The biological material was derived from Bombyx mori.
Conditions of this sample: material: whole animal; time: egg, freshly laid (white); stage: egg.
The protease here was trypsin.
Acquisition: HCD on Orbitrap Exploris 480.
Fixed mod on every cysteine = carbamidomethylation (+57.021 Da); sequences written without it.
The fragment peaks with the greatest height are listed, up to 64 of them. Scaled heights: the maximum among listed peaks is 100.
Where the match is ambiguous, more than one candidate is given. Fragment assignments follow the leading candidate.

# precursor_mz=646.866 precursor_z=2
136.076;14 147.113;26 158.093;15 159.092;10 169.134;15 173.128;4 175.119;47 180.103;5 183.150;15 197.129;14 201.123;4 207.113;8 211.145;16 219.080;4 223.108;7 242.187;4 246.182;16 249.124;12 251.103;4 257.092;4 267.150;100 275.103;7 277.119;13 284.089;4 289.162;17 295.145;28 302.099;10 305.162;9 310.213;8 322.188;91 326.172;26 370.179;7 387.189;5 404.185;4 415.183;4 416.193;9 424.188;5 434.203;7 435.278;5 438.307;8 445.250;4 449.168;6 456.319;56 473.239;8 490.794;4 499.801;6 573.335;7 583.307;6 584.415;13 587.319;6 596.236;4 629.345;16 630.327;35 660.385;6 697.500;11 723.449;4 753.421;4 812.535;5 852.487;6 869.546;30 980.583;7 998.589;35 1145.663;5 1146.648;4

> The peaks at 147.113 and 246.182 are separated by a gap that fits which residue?
The interval measures 99.069 and matches valine (V), residue mass 99.068.

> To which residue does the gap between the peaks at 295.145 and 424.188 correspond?
It works out to 129.043, which fits glutamate (E) (residue mass 129.043).

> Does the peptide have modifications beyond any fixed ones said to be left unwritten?
No modification to report.

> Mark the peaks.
[(147.113, "y1+"), (183.150, "int. PI-CO"), (211.145, "int. PI"), (242.187, "int. IK"), (246.182, "y2+"), (249.124, "int. FE-CO"), (267.150, "a2+"), (277.119, "int. FE"), (284.089, "int. EGD-H2O"), (295.145, "b2+"), (302.099, "int. EGD"), (310.213, "int. PIV"), (415.183, "int. EGDI"), (424.188, "b3+"), (435.278, "y8++"), (438.307, "y4-H2O+"), (449.168, "int. FEGD"), (456.319, "y4+"), (490.794, "y9-H2O++"), (499.801, "y9++"), (573.335, "y10++"), (584.415, "y5+"), (596.236, "b5+"), (697.500, "y6+"), (869.546, "y8+"), (980.583, "y9-H2O+"), (998.589, "y9+"), (1145.663, "y10+")]

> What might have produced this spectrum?
1) FFEGDIKPIVK [0.99]

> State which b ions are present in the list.
b2, b3 and b5.

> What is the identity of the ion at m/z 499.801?
What appears at m/z 499.801 is y9++, namely the last 9 residues (EGDIKPIVK), charge 2+.

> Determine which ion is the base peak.
mz=267.150; ion=a2+; description=the first 2 residues (FF), charge 1+, minus CO

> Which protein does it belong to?
Heparanase (A0A8R1WL61), residues 402 to 412.